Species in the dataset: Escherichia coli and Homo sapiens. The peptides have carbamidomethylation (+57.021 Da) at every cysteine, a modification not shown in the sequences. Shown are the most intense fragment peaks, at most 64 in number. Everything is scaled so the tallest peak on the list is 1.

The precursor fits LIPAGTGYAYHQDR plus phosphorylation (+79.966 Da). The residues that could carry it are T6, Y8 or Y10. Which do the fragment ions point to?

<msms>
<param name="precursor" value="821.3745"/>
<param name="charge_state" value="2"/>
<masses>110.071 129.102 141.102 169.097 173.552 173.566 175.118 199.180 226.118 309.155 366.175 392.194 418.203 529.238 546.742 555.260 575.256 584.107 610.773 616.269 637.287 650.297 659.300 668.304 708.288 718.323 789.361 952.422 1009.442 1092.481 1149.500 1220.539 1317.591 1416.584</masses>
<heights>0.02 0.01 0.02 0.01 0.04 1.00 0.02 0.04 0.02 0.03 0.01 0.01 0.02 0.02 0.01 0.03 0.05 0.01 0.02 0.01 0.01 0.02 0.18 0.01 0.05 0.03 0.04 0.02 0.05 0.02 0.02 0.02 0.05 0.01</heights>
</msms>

T6 fits y7 at 952.422 and y8 at 1009.442; the alternative, Y8, fails to. It is T6, and not Y10, that fits y5 at 718.323, y6 at 789.361 and y8 at 1009.442. The location is T6: LIPAGT[Phospho]GYAYHQDR.

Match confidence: 0.99
Fragment annotation:
175.12 y1 +R
418.20 y3 +QD
555.26 y4 +H
718.32 y5 +Y
789.36 y6 +A
952.42 y7 +Y
1009.44 y8 +G
708.29 y12(2+)
1092.48 y9-H3PO4
546.74 y9-H3PO4(2+)
1149.50 y10-H3PO4
575.26 y10-H3PO4(2+)
1220.54 y11-H3PO4
610.77 y11-H3PO4(2+)
1317.59 y12-H3PO4
659.30 y12-H3PO4(2+)
199.18 a2
226.12 internal PAG
110.07 imm(H)